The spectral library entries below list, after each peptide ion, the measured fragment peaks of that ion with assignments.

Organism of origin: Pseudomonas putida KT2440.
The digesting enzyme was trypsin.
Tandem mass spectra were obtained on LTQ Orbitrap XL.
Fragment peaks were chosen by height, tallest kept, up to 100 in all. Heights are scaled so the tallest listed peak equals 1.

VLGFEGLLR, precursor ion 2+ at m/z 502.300
70.07,"0.03"
72.08,"0.66" immonium V
86.10,"0.78" immonium L/I
89.06,"0.01"
120.08,"0.09" immonium F
133.09,"0.01"
136.08,"0.03"
143.12,"0.08" int LG-CO
171.11,"0.03" int LG
175.12,"0.09" y1
185.16,"0.99" a2
213.16,"0.31" b2
270.18,"0.06" b3
458.31,"0.18" y4
587.35,"0.15" y5
734.42,"0.07" y6
791.44,"1.00" y7
793.44,"0.01"
904.52,"0.12" y8
Match probability: 0.99

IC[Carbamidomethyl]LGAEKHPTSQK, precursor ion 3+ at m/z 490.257
129.10,"0.61" y1-H2O
130.09,"0.27" y1-NH3
131.12,"0.47"
147.11,"0.13" y1
157.10,"0.27"
175.11,"0.18"
185.09,"0.41"
203.10,"0.25"
246.13,"0.68" a2
257.10,"0.06"
274.12,"0.77" b2
377.23,"0.06"
541.78,"0.73" y10(2+)
560.30,"0.81" y5
598.32,"1.00" y11(2+)
664.29,"0.78"
678.34,"0.76" y12(2+)
680.26,"0.26"
697.37,"0.15" y6
777.37,"0.82"
Match probability: 0.99